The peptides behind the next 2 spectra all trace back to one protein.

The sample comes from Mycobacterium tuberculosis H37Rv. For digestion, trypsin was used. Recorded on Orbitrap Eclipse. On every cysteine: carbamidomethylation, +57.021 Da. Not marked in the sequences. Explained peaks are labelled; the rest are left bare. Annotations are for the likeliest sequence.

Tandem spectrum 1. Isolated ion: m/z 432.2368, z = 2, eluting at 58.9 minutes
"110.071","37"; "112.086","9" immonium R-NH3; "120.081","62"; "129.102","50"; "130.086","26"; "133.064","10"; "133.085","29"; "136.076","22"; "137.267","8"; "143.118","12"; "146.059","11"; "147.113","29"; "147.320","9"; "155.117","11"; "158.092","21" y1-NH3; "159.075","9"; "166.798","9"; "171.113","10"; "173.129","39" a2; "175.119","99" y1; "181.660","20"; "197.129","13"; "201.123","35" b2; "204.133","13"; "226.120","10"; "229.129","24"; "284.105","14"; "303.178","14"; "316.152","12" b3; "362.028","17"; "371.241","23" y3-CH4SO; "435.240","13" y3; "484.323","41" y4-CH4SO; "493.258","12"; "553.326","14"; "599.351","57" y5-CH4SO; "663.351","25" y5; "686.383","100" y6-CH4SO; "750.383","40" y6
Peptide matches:
  LSDLLM[+15.9949]R | 99%

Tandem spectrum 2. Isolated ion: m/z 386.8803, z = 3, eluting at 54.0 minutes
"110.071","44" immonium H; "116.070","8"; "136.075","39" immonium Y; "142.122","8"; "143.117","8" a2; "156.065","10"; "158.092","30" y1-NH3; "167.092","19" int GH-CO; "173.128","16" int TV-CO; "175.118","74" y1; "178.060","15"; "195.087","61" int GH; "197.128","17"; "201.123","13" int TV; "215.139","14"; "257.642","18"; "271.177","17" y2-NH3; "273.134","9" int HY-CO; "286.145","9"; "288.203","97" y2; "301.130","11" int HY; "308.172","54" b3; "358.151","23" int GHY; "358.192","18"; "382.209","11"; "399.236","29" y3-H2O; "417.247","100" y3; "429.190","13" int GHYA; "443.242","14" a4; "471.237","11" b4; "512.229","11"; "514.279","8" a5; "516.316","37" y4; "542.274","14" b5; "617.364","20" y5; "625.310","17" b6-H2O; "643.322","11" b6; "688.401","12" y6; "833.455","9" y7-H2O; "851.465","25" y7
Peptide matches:
  LGHYATVELR | 99%

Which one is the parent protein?
Iron-sulfur cluster assembly SufBD family protein Rv1461 (Rv1461, P9WFP7).

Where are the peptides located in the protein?
LSDLLMR (471-477), LGHYATVELR (526-535).

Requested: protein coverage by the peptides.
17 of 846 residues covered (2%).